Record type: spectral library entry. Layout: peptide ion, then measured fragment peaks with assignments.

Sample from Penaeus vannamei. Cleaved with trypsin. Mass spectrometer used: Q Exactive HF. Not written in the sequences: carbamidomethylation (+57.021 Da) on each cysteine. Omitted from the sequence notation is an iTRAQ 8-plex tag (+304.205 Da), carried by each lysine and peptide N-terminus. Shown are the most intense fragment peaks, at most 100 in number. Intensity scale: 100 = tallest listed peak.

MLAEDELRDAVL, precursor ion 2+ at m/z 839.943
102.05, int 4 <imm. E>
104.05, int 6 <imm. M>
110.07, int 21
130.06, int 3
136.07, int 9
141.09, int 7
143.10, int 29
145.10, int 31
145.11, int 13
147.11, int 7
149.11, int 3
156.07, int 8
158.08, int 3
159.09, int 7
159.10, int 4
161.11, int 7
163.11, int 18
169.13, int 3
171.11, int 4
175.12, int 9
183.15, int 6
188.15, int 4
190.07, int 3
197.13, int 5
201.12, int 3
201.18, int 61
203.18, int 9
205.19, int 5
211.14, int 4
218.06, int 4
219.19, int 37
221.19, int 7
229.12, int 4
231.17, int 3 <y2>
235.12, int 3
239.11, int 4
242.15, int 3
245.07, int 5
253.08, int 13
253.13, int 5
255.11, int 4
272.17, int 8
304.23, int 7
305.21, int 24
316.11, int 3 <AED internal>
323.21, int 6
326.17, int 3
331.15, int 7
343.19, int 3
404.27, int 3
408.25, int 23 <a1>
418.29, int 5
435.24, int 5
436.25, int 100 <b1>
451.31, int 9
497.23, int 4
521.34, int 10 <a2>
549.33, int 30 <b2>
556.31, int 4 <y5-NH3>
573.33, int 12 <y5>
578.31, int 3
600.30, int 3
620.37, int 16 <b3>
631.83, int 4 <b8 2+>
640.84, int 5
653.35, int 4
686.41, int 35 <y6>
689.35, int 21 <b9 2+>
702.37, int 4
724.86, int 20 <b10 2+>
748.39, int 3
749.40, int 10 <b4>
760.39, int 6
774.39, int 12 <b11 2+>
783.40, int 19
797.44, int 6 <y7-H2O>
815.45, int 40 <y7>
829.35, int 4
830.93, int 4 <p-H2O 2+>
864.43, int 22 <b5>
894.40, int 3
930.48, int 17 <y8>
935.45, int 6
993.47, int 18 <b6>
1017.51, int 4
1034.52, int 5
1059.52, int 13 <y9>
1073.48, int 5
1130.56, int 39 <y10>
1243.64, int 52 <y11>
1253.62, int 3
1261.59, int 9
1356.68, int 4
1360.64, int 3
1374.68, int 77
1460.70, int 15
1516.78, int 4
1518.77, int 11
1534.79, int 10
1536.78, int 21
Conf.: 90%

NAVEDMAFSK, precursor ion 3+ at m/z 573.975
102.06, int 41 <imm. E>
104.05, int 27 <imm. M>
110.07, int 23
129.10, int 5
136.08, int 9
139.09, int 6
141.09, int 11
141.10, int 5
143.10, int 32
143.11, int 11
145.10, int 52
145.11, int 13
147.11, int 12
153.11, int 14
155.08, int 7
159.10, int 5
160.09, int 8
161.11, int 9
163.11, int 20
169.10, int 6
173.09, int 6
175.12, int 15
187.13, int 6
188.11, int 7
197.13, int 5
200.10, int 7
201.09, int 7
201.18, int 100
202.18, int 11
203.18, int 19
205.19, int 5
213.09, int 27
215.12, int 5
215.14, int 8
219.19, int 80
221.19, int 18
227.07, int 5
229.12, int 8
241.08, int 9
243.13, int 10
245.08, int 9
253.08, int 12
255.09, int 21
259.09, int 7
261.09, int 5
261.68, int 10
295.18, int 5
301.12, int 11
305.21, int 47 <whole tag>
323.22, int 5
329.18, int 6
344.13, int 8
353.21, int 6
355.17, int 5
370.11, int 15
388.28, int 10
390.30, int 6
418.29, int 48
419.25, int 12 <b1>
423.24, int 8
448.30, int 8
451.32, int 99 <y1>
461.30, int 25
462.30, int 86 <a2>
469.18, int 6
473.17, int 10
490.29, int 31 <b2>
508.33, int 15
517.36, int 44
522.36, int 40
538.35, int 39 <y2>
548.37, int 6
559.82, int 7
568.34, int 42
589.36, int 16 <b3>
607.40, int 5
630.45, int 6
633.39, int 9
633.86, int 8
634.36, int 15
643.86, int 9
651.40, int 18
678.43, int 7
684.38, int 9
684.89, int 15
685.41, int 24 <y3>
698.38, int 31
698.88, int 60
718.40, int 7 <b4>
754.92, int 7
755.43, int 11
756.44, int 10 <y4>
780.44, int 12
815.43, int 6
819.95, int 9
832.45, int 6
833.43, int 53 <b5>
893.53, int 6
964.47, int 13 <b6>
1035.51, int 13 <b7>
Conf.: 99%